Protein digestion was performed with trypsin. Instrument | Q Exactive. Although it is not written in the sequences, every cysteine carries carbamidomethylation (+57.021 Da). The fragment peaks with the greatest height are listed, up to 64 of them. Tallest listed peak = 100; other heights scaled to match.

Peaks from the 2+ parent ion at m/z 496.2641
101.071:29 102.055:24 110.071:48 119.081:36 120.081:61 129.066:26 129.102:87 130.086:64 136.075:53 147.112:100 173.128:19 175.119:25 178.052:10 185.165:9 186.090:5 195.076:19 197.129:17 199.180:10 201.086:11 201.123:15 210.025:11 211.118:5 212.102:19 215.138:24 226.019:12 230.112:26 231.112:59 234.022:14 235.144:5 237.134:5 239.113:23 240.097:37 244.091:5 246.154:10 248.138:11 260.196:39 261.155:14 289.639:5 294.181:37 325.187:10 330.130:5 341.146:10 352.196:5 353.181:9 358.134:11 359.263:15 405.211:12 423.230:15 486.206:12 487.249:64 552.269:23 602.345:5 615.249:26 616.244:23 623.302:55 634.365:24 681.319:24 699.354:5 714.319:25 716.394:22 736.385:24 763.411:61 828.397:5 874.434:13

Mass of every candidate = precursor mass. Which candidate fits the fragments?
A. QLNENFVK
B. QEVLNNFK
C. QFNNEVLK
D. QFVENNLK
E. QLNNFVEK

QFNNEVLK, listed as C. Compare the matched b and y ions: 1 for A, 2 for B, 5 for C, 3 for D and 1 for E.

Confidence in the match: confident
Explained peaks: 147.112 -> y1, 129.102 -> y1-H2O, 130.086 -> y1-NH3, 120.081 -> Imm-F, 260.196 -> y2, 101.071 -> a1, 615.249 -> b5-H2O, 714.319 -> b6-H2O, 102.055 -> Imm-E, 616.244 -> b5-NH3, 716.394 -> y6, 423.230 -> y7-H2O²⁺, 359.263 -> y3, 486.206 -> b4-H2O, 358.134 -> int(NNE), 248.138 -> a2, 699.354 -> y6-NH3, 602.345 -> y5, 828.397 -> b7-NH3